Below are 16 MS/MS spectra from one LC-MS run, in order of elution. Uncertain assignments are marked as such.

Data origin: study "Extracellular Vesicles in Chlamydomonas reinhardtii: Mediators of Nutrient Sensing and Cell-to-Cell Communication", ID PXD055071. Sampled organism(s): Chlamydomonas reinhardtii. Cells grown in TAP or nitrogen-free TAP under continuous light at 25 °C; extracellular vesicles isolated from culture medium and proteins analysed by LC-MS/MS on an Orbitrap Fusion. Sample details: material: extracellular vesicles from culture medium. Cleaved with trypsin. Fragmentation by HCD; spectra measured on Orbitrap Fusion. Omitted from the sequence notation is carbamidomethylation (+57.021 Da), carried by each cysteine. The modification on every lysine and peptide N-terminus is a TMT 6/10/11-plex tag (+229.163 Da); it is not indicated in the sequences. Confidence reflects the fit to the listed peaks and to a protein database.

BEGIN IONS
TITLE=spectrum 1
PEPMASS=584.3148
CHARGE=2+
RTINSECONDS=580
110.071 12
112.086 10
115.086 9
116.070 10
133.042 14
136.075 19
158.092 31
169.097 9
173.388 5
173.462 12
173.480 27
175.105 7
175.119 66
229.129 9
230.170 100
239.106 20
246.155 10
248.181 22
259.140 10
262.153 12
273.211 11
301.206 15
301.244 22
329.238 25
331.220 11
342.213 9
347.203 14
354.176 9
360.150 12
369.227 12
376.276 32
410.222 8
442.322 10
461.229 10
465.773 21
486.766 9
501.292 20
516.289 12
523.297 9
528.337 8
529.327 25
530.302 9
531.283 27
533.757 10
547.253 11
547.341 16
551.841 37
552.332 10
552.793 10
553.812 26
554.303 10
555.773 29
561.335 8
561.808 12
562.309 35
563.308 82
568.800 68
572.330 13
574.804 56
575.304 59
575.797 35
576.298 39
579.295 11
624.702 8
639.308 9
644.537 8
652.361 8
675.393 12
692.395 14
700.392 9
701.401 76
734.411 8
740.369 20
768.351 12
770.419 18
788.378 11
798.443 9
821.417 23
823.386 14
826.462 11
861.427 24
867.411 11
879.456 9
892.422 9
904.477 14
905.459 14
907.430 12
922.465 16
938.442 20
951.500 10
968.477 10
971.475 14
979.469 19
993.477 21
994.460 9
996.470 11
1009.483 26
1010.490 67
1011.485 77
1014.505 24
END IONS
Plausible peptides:
1. AVEYETAR, almost certain, 99%
Identified fragments: y1 175.119 | y2 246.155 | y3 347.203 | y5 639.308 | y6 768.351 | y7 867.411 | b1 301.206 | b3 529.327 | b4 692.395 | b5 821.417 | b6 922.465 | y1-17 158.092 | y2-17 229.129 | b6-18 904.477 | a1 273.211 | prec-18^2 575.304 | prec-17^2 575.797 | imm(R-17) 112.086 | imm(Y) 136.075 | intact tag 230.170 | prec-17^2 iso1 576.298

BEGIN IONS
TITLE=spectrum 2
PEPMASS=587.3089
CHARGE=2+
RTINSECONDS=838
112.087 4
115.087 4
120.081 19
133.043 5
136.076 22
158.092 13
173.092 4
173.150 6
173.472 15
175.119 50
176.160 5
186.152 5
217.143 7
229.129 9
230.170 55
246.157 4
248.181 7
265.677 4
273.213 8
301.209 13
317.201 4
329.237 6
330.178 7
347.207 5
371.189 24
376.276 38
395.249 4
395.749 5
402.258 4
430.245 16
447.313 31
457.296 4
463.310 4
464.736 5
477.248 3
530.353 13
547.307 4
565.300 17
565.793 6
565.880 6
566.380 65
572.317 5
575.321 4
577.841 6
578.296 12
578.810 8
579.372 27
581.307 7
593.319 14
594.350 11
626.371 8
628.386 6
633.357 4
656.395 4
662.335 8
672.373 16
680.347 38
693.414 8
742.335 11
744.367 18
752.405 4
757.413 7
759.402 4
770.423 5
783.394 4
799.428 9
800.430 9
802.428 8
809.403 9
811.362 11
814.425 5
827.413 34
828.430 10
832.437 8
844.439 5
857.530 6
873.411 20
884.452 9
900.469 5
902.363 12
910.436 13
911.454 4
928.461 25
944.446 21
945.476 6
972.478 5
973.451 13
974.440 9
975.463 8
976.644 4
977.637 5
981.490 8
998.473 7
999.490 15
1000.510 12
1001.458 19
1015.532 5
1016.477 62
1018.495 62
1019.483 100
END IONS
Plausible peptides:
1. AEYSFTAR, almost certain, 99%
Identified fragments: y1 175.119 | y2 246.157 | y3 347.207 | y5 581.307 | y6 744.367 | y7 873.411 | b1 301.209 | b2 430.245 | b3 593.319 | b4 680.347 | b5 827.413 | b6 928.461 | b7 999.490 | y1-17 158.092 | y2-17 229.129 | y3-17 330.178 | y4-17 477.248 | b4-18 662.335 | b5-18 809.403 | b7-18 981.490 | a1 273.213 | a2 402.258 | a6 900.469 | prec-18^2 578.296 | imm(R-17) 112.087 | imm(F) 120.081 | imm(Y) 136.076 | intact tag 230.170

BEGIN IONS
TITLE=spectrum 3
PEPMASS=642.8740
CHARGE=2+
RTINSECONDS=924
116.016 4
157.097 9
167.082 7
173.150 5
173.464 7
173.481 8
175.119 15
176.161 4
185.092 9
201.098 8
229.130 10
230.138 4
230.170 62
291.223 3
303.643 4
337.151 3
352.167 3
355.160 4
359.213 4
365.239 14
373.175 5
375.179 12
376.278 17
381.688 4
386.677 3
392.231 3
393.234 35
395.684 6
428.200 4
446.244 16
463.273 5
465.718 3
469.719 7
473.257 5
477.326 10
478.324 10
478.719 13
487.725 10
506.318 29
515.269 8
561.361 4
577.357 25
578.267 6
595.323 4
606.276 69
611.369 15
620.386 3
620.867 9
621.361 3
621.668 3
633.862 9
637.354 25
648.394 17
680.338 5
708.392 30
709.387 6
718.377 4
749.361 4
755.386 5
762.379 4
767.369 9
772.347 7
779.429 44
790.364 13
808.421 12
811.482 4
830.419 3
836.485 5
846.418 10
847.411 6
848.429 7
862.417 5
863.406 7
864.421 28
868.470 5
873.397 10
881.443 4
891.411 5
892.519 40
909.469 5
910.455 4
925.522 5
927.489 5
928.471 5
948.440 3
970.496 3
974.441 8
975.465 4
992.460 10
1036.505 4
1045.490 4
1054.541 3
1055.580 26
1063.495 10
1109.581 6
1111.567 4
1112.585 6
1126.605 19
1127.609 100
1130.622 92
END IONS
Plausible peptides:
1. YLAACTK, almost certain, 98%
Identified fragments: y1 376.278 | y2 477.326 | y3 637.354 | y4 708.392 | y5 779.429 | y6 892.519 | b1 393.234 | b2 506.318 | b3 577.357 | b4 648.394 | b5 808.421 | b6 909.469 | a1 365.239 | a2 478.324 | prec-18^2 633.862 | intact tag 230.170

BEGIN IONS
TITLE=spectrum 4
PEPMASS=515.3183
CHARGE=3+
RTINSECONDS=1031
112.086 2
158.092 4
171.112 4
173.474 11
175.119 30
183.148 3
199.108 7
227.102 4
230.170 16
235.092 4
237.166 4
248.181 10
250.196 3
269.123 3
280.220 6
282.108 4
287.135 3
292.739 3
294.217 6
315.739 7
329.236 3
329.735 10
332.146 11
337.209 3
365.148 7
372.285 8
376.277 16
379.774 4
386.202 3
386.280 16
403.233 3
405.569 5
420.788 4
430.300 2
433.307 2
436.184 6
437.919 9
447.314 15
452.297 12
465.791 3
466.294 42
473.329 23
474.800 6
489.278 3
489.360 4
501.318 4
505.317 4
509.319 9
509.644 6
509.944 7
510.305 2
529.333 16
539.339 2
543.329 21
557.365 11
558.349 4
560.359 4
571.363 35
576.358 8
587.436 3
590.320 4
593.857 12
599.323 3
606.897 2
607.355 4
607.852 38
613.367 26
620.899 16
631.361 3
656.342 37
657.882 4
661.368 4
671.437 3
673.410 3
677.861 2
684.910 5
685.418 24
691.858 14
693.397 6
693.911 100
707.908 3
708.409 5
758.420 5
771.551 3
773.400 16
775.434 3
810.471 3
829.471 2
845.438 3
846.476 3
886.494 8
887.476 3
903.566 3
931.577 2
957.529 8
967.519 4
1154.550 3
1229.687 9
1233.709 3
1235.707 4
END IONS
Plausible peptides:
1. KALCPIVER, almost certain, 99%
Identified fragments: y1 175.119 | y3 403.233 | y5 613.367 | y6 773.400 | y7 886.494 | y8 957.529 | b1 587.436 | b1^2 294.217 | b2^2 329.735 | b3 771.551 | b3^2 386.280 | b4 931.577 | b4^2 466.294 | b6^2 571.363 | b7^2 620.899 | b8^2 685.418 | y1-17 158.092 | y2-17 287.135 | y3-17 386.202 | prec-18^3 509.319 | prec-17^3 509.644 | imm(R-17) 112.086 | intact tag 230.170

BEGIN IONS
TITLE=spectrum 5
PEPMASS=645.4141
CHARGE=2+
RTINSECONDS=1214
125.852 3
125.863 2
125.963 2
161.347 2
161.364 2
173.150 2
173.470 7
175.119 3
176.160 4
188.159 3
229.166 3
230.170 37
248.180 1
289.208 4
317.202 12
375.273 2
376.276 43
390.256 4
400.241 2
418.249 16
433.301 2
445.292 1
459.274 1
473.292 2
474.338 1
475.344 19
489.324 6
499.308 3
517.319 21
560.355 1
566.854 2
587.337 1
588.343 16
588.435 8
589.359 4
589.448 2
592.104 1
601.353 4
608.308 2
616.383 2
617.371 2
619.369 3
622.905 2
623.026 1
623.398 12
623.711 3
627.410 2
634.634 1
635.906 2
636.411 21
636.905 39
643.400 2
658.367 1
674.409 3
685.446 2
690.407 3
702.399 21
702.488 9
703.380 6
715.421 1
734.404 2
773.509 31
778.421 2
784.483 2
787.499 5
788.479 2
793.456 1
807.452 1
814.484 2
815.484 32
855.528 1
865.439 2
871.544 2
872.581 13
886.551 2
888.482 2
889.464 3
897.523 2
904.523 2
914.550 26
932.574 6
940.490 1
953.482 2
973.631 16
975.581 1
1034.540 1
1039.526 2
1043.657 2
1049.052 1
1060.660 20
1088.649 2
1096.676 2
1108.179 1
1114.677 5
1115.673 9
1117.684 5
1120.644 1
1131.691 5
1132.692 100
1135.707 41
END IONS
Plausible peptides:
1. STVANLVK, highly likely, 95%
Identified fragments: y1 376.276 | y2 475.344 | y3 588.435 | y5 773.509 | y6 872.581 | y7 973.631 | b1 317.202 | b2 418.249 | b3 517.319 | b5 702.399 | b6 815.484 | b7 914.550 | y4-17 685.446 | b2-18 400.241 | b3-18 499.308 | b7-17 897.523 | a1 289.208 | a2 390.256 | a3 489.324 | a5 674.409 | a7 886.551 | prec-18^2 636.411 | prec-17^2 636.905 | intact tag 230.170

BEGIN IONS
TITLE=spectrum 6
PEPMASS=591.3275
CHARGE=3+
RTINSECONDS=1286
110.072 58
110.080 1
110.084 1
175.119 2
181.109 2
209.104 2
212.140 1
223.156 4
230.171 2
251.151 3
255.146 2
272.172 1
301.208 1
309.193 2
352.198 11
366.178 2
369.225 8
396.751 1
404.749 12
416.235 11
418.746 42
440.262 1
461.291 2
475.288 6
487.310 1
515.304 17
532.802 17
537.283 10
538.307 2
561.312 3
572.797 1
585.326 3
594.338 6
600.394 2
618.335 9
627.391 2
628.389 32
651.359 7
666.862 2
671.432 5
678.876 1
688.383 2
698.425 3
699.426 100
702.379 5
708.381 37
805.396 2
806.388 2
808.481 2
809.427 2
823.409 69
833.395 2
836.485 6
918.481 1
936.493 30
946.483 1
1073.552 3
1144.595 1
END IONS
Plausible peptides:
1. ADVLAHIDGGGPAPPR, almost certain, 99%
Identified fragments: y1 175.119 | y2 272.172 | y3 369.225 | y4 440.262 | y6 594.338 | y7 651.359 | y8 708.381 | y9 823.409 | y10 936.493 | y11 1073.552 | y11^2 537.283 | y12 1144.595 | y12^2 572.797 | y14^2 678.876 | b1 301.208 | b2 416.235 | b3 515.304 | b4 628.389 | b5 699.426 | b6 836.485 | b6^2 418.746 | b7^2 475.288 | b8^2 532.802 | b9^2 561.312 | b11^2 618.335 | b12^2 666.862 | b13^2 702.379 | y2-17 255.146 | y3-17 352.198 | y9-18 805.396 | y9-17 806.388 | y10-18 918.481 | a3 487.310 | a4 600.394 | a5 671.432 | prec-18^3 585.326 | internal AH-28 181.109 | internal AH 209.104 | internal HI-28 223.156 | internal HI 251.151 | internal HID 366.178 | imm(H) 110.072 | intact tag 230.171

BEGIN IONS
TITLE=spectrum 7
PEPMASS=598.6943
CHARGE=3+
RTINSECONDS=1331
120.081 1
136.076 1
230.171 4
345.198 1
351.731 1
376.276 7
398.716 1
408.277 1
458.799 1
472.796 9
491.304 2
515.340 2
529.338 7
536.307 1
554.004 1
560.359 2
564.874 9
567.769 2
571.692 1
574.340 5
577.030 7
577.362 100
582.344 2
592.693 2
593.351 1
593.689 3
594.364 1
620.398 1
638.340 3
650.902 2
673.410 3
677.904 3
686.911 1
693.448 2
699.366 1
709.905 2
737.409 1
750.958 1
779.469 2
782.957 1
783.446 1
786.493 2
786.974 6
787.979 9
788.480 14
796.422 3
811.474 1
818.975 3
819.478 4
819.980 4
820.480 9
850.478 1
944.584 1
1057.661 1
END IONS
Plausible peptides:
1. DKLELVM(ox)DK, highly likely, 90%
Identified fragments: y1 376.276 | y2 491.304 | y3 638.340 | y4 737.409 | b1 345.198 | b2^2 351.731 | b3^2 408.277 | b4 944.584 | b4^2 472.796 | b5 1057.661 | b5^2 529.338 | b8^2 709.905 | y3-64 574.340 | y4-64 673.410 | y5-64 786.493 | prec-64^3 577.362 | prec-18^3 592.693 | intact tag 230.171

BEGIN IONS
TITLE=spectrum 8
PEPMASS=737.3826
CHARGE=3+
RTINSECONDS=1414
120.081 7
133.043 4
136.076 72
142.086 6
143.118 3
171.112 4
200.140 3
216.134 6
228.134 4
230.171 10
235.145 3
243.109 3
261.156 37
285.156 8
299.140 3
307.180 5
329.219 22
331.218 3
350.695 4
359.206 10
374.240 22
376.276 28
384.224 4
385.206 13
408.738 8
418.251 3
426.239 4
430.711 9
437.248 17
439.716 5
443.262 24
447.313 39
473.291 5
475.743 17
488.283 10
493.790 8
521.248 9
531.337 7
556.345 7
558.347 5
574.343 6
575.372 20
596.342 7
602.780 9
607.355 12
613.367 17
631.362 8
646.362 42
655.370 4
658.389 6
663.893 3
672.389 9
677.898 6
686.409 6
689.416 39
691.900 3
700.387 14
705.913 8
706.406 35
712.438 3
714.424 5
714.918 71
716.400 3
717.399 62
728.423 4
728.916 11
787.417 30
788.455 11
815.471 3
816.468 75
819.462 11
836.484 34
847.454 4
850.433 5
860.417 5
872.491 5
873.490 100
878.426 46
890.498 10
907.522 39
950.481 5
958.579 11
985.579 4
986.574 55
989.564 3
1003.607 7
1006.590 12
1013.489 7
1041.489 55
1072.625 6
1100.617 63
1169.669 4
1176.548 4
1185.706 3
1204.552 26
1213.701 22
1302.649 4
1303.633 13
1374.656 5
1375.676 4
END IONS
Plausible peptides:
1. AATTGSCYYVAFNQAK, almost certain, 99%
Identified fragments: y1 376.276 | y2 447.313 | y3 575.372 | y4 689.416 | y5 836.484 | y6 907.522 | y7 1006.590 | b3 473.291 | b4 574.343 | b5 631.362 | b7 878.426 | b8 1041.489 | b9 1204.552 | b10 1303.633 | b11 1374.656 | y3-17 558.347 | y4-17 672.389 | y5-17 819.462 | y6-17 890.498 | y7-17 989.564 | b6-18 700.387 | b7-18 860.417 | a7 850.433 | a8 1013.489 | imm(F) 120.081 | imm(C(cam)) 133.043 | imm(Y) 136.076 | intact tag 230.171

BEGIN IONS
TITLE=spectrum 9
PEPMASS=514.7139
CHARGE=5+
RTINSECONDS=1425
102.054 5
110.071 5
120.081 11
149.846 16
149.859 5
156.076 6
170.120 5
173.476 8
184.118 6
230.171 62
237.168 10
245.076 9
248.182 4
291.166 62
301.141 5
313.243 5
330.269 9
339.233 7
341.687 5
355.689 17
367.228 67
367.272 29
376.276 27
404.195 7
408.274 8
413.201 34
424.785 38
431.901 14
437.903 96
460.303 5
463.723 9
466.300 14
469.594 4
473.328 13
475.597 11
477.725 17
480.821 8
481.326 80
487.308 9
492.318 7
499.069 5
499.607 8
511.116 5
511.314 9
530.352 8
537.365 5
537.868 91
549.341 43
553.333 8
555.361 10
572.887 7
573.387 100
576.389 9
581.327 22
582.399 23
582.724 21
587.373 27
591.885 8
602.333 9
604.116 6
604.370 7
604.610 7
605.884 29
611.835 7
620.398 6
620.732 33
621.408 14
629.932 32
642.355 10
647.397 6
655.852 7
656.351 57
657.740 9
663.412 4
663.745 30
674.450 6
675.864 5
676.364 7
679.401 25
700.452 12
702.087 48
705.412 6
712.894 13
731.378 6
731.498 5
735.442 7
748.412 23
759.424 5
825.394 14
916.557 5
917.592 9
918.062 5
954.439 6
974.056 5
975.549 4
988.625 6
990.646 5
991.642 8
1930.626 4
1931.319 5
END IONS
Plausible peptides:
1. HVDEDEKLALLDKK, almost certain, 99%
Identified fragments: y1 376.276 | y2^2 367.272 | y3^2 424.785 | y4^2 481.326 | y5^2 537.868 | y6^2 573.387 | y7^2 629.932 | y10^3 620.732 | y11^3 663.745 | y12^3 702.087 | b1 367.228 | b1^2 184.118 | b2 466.300 | b3 581.327 | b3^2 291.166 | b4^2 355.689 | b5 825.394 | b5^2 413.201 | b6 954.439 | b6^2 477.725 | b7^2 656.351 | b7^3 437.903 | b8^2 712.894 | b8^3 475.597 | b9^2 748.412 | b5-18^2 404.195 | a1 339.233 | a3 553.333 | prec-18^5 511.116 | internal DE 245.076 | internal EK 487.308 | internal DEK 602.333 | internal EDEK 731.378 | imm(E) 102.054 | imm(H) 110.071 | intact tag 230.171 | prec-18^5 iso1 511.314

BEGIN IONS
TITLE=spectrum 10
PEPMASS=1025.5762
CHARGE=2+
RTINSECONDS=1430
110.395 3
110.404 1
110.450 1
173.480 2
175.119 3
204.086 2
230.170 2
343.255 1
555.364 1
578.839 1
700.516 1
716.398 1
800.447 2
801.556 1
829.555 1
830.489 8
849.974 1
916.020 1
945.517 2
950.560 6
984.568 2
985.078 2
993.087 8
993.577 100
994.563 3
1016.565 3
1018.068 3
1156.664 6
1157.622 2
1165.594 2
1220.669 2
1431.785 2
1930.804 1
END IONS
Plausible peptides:
1. LKEM(ox)EDQFPAVIR, highly likely, 90%
Identified fragments: y1 175.119 | y5 555.364 | y7 830.489 | y8 945.517 | b1 343.255 | b2 700.516 | b3 829.555 | b6 1220.669 | b6-64 1156.664 | b8-64 1431.785 | a3 801.556 | prec-64^2 993.577 | prec-18^2 1016.565 | intact tag 230.170

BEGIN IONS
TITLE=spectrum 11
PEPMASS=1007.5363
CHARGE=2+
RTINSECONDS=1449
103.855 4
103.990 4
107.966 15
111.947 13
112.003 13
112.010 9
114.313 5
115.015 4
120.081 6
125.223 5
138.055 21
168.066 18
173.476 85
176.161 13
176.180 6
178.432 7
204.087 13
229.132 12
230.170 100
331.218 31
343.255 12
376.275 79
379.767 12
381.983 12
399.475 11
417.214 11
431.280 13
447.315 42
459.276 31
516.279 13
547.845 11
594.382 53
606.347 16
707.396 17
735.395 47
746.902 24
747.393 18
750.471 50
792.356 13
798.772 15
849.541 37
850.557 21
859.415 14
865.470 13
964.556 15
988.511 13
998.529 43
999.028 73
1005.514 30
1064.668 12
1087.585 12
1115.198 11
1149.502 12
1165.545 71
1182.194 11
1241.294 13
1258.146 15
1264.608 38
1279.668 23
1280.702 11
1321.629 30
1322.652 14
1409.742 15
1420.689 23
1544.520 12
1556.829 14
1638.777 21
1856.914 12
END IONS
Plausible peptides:
1. TQFENSNDVGVFAK, almost certain, 99%
Identified fragments: y1 376.275 | y2 447.315 | y3 594.382 | y5 750.471 | y6 849.541 | y7 964.556 | y10 1279.668 | b1 331.218 | b2 459.276 | b3 606.347 | b4 735.395 | b8 1165.545 | b9 1264.608 | b10 1321.629 | b11 1420.689 | b13 1638.777 | a2 431.280 | a4 707.396 | prec-18^2 998.529 | prec-17^2 999.028 | imm(F) 120.081 | intact tag 230.170

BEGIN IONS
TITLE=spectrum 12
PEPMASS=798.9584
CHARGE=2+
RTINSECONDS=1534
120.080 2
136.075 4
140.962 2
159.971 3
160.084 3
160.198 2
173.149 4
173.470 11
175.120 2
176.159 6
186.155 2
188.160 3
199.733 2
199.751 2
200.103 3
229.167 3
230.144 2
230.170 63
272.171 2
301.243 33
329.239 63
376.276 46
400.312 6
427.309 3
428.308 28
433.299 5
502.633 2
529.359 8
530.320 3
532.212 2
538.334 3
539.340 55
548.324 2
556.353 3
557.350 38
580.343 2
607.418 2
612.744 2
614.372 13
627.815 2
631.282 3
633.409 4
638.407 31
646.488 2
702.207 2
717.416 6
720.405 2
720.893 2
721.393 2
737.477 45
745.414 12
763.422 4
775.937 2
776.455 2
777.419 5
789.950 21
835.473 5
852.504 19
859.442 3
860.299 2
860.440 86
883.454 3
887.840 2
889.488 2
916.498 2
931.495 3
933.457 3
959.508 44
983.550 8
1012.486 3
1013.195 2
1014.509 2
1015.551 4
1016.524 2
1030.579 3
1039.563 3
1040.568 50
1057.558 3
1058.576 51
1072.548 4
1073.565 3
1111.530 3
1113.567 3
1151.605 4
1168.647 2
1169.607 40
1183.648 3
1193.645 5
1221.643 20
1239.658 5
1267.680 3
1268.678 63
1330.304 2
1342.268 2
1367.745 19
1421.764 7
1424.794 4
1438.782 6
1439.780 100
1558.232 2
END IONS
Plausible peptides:
1. VVEGMDVVYK, almost certain, 99%
Identified fragments: y1 376.276 | y2 539.340 | y3 638.407 | y4 737.477 | y5 852.504 | y6 983.550 | y7 1040.568 | y8 1169.607 | y9 1268.678 | b1 329.239 | b2 428.308 | b3 557.350 | b4 614.372 | b5 745.414 | b6 860.440 | b7 959.508 | b8 1058.576 | b9 1221.643 | y5-17 835.473 | y8-18 1151.605 | a1 301.243 | a2 400.312 | a3 529.359 | a5 717.416 | a8 1030.579 | a9 1193.645 | prec-18^2 789.950 | imm(Y) 136.075 | intact tag 230.170

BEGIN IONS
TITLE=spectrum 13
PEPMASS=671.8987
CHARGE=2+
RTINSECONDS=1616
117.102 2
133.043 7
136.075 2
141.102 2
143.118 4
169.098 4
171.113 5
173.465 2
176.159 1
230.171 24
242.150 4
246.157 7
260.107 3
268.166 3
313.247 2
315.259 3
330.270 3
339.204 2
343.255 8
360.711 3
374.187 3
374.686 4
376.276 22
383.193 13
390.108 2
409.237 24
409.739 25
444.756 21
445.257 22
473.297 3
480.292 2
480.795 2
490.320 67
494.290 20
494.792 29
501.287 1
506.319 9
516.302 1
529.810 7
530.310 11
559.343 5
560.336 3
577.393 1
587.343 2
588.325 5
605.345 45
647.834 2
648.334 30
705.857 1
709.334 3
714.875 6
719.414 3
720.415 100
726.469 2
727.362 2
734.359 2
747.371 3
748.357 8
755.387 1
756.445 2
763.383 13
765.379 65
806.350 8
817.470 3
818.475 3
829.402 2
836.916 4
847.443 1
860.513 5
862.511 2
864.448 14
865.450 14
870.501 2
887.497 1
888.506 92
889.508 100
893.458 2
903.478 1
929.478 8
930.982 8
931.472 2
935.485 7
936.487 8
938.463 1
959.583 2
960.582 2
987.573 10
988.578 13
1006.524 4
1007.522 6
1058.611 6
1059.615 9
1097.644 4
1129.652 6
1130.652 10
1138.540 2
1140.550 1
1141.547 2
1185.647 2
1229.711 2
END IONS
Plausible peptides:
1. AAEVVGLIDAR, more likely than not, 80%
2. another sequence or form, less likely, 20%
Identified fragments: y2 246.157 | y5 587.343 | b3 501.287 | b6 756.445 | b9 1097.644 | a3 473.297 | intact tag 230.171

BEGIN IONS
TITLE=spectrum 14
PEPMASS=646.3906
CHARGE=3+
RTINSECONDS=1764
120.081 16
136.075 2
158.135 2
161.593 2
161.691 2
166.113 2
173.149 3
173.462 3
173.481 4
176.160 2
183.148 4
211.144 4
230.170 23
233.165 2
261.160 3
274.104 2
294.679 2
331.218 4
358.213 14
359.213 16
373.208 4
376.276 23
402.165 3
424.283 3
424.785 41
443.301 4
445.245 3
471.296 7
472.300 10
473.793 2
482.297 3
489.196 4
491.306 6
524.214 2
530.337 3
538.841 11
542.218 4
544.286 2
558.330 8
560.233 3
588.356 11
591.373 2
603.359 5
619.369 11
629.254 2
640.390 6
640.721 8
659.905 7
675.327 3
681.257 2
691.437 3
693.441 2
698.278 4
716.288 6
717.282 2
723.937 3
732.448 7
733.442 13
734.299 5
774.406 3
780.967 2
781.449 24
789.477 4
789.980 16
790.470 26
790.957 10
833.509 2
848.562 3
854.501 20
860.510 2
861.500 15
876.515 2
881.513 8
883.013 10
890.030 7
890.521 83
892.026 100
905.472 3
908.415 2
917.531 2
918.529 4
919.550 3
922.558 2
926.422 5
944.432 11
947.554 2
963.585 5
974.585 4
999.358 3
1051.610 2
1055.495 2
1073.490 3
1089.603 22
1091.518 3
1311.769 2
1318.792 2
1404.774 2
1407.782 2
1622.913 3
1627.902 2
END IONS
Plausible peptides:
1. ELFLEIDKDK, almost certain, 99%
Identified fragments: y1 376.276 | y2 491.306 | y3 848.562 | y3^2 424.785 | y4 963.585 | y4^2 482.297 | y5^2 538.841 | y6^2 603.359 | y7 1318.792 | y7^2 659.905 | y8^2 733.442 | y9^2 789.980 | b1 359.213 | b2 472.300 | b3 619.369 | b4 732.448 | b5 861.500 | b6 974.585 | b7 1089.603 | b8^2 723.937 | b9^2 781.449 | y4-17^2 473.793 | y9-18^2 780.967 | a1 331.218 | a3 591.373 | prec-18^3 640.390 | prec-17^3 640.721 | imm(F) 120.081 | intact tag 230.170

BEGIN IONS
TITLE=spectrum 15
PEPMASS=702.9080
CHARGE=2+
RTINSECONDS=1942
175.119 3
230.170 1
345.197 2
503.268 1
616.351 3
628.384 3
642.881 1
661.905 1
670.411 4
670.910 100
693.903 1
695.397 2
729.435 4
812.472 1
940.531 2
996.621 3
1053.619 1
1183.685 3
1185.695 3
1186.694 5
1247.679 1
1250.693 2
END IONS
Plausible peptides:
1. DSALIM(ox)QLLR, highly likely, 90%
Identified fragments: y1 175.119 | b1 345.197 | b3 503.268 | b4 616.351 | b5 729.435 | y9-64 996.621 | b6-64 812.472 | b7-64 940.531 | b8-64 1053.619 | prec-64^2 670.910 | prec-18^2 693.903 | intact tag 230.170

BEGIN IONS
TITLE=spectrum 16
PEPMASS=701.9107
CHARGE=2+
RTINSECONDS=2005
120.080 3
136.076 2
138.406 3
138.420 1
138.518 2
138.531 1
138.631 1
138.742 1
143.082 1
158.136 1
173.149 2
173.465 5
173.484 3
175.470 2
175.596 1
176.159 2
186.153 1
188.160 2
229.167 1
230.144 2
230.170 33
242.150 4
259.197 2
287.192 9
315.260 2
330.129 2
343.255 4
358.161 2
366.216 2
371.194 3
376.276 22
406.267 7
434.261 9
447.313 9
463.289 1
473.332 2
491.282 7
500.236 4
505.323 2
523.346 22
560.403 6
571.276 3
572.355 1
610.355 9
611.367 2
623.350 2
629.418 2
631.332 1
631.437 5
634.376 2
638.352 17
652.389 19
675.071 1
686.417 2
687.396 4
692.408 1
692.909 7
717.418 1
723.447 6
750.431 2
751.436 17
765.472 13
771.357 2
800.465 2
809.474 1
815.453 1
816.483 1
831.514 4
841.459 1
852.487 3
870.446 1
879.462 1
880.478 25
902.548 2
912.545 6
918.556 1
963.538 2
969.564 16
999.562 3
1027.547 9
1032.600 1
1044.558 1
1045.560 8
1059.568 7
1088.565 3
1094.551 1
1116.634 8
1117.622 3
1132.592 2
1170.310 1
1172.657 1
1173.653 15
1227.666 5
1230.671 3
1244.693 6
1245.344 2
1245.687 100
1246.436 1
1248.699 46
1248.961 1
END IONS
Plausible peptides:
1. GFGFIEFK, almost certain, 99%
Identified fragments: y1 376.276 | y2 523.346 | y3 652.389 | y4 765.472 | y5 912.545 | y6 969.564 | y7 1116.634 | b1 287.192 | b2 434.261 | b3 491.282 | b4 638.352 | b5 751.436 | b6 880.478 | b7 1027.547 | y3-18 634.376 | a1 259.197 | a2 406.267 | a3 463.289 | a4 610.355 | a6 852.487 | prec-18^2 692.909 | imm(F) 120.080 | intact tag 230.170